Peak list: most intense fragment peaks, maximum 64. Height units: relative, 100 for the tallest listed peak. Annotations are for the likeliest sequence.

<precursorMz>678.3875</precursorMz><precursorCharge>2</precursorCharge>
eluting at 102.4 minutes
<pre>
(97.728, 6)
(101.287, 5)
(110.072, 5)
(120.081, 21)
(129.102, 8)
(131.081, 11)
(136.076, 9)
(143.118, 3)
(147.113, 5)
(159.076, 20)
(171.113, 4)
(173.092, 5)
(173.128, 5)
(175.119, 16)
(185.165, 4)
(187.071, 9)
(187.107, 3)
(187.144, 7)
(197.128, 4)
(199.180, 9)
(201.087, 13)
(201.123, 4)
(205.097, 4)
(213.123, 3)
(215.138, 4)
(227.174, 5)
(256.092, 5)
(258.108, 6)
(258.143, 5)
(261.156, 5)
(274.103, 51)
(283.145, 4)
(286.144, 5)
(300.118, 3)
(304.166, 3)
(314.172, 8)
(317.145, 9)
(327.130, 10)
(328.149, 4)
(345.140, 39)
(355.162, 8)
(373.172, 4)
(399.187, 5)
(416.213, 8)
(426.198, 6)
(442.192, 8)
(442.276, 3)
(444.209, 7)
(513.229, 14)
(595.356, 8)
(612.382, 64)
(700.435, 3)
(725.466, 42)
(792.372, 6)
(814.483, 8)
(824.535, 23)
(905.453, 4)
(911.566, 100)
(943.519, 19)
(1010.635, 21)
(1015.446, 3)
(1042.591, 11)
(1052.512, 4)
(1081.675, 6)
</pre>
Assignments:
- a2, 131.081
- internal AV-CO, 143.118
- b2, 159.076
- internal AV, 171.113
- y1, 175.119
- internal AD, 187.071
- internal VS, 187.107
- internal PV, 197.128
- b3-H2O, 256.092
- internal ADA, 258.108
- internal AVS, 258.143
- b3, 274.103
- a4, 317.145
- b4-H2O, 327.130
- b4, 345.140
- internal DAVS, 373.172
- a5, 416.213
- b5-H2O, 426.198
- b5, 444.209
- b6-H2O, 513.229
- y5-NH3, 595.356
- y5, 612.382
- y6, 725.466
- y7, 824.535
- y8, 911.566
- y9, 1010.635
- y10, 1081.675
Top hit: SADAVSVIPVLQR via the M+1 peak - fairly high, 90%
Matched intensity: 68% | Neutral mass: 1354.760 Da (M+1 peak)

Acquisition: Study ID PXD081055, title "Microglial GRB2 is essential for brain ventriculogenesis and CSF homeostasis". The material is from Mus musculus. The sample: material: whole brain; genotype: microglia-specific Grb2 knockout (Cx3cr1-Cre Grb2 fl/fl); health: hydrocephalus. The protease used was trypsin. Acquisition: HCD on Q Exactive Plus.